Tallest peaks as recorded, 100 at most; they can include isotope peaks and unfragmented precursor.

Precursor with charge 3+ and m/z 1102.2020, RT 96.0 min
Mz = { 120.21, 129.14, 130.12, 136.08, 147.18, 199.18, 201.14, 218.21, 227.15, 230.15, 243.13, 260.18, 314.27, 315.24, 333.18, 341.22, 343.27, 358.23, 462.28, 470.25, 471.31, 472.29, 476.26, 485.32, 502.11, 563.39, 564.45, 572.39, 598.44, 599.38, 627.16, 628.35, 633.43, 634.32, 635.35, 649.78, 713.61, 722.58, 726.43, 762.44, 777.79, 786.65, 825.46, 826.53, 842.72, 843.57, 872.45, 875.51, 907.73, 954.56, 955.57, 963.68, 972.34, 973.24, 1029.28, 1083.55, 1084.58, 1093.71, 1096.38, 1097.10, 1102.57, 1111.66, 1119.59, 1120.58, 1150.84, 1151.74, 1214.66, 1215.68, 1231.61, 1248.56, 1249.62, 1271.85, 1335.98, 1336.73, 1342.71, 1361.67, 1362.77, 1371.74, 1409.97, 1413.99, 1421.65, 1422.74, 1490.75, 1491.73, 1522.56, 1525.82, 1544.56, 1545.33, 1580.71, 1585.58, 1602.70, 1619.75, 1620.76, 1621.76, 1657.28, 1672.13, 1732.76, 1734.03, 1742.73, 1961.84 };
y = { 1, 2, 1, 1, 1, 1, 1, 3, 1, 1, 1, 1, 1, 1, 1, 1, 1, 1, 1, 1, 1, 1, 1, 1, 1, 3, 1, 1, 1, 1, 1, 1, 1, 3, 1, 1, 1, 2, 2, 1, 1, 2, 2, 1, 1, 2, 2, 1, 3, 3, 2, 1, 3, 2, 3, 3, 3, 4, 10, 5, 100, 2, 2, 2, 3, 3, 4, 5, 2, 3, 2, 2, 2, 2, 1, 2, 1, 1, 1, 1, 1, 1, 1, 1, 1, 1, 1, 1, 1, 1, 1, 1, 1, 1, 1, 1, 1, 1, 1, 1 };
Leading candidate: RALEQQVEEMKTQ[Deamidated]LEELEDELQATEDAK
Certainty: likely
Observed mass: 3303.584 Da
Peaks accounted for:
1096.38,parent-18^3
1215.68,b20^2
1214.66,b10
1093.71,b18^2
1083.55,b9
1029.28,b17^2
634.32,y6
563.39,y5
1248.56,y11
218.21,y2
954.56,b8
843.57,b14^2
1119.59,y10
1111.66,y19^2
1120.58,y10 13C
1249.62,y11 13C
825.46,b7
955.57,b8 13C
722.58,b12^2
726.43,b6
1361.67,y12
762.44,y7
1371.74,b23^2
1362.77,y12 13C
875.51,y8
963.68,b16-18^2
470.25,b4
1342.71,b11
462.28,y4
147.18,y1
598.44,b5
333.18,y3
635.35,y6 13C
341.22,b3
564.45,y5 13C
201.14,y2-17
315.24,y3-18
1544.56,b26^2
1490.75,y13
1732.76,y15
1619.75,y14

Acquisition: The sample derives from Mus musculus. The sample: strain: TX1072 female embryonic stem cell line or derived clone; material: embryonic stem cell nuclear extract; extract: anti-FLAG immunoprecipitation, on-bead digest. Proteolysis: trypsin. MS2 spectra: HCD, acquired on Orbitrap Fusion. Fragment masses are of low resolution, good to about 0.5 m/z.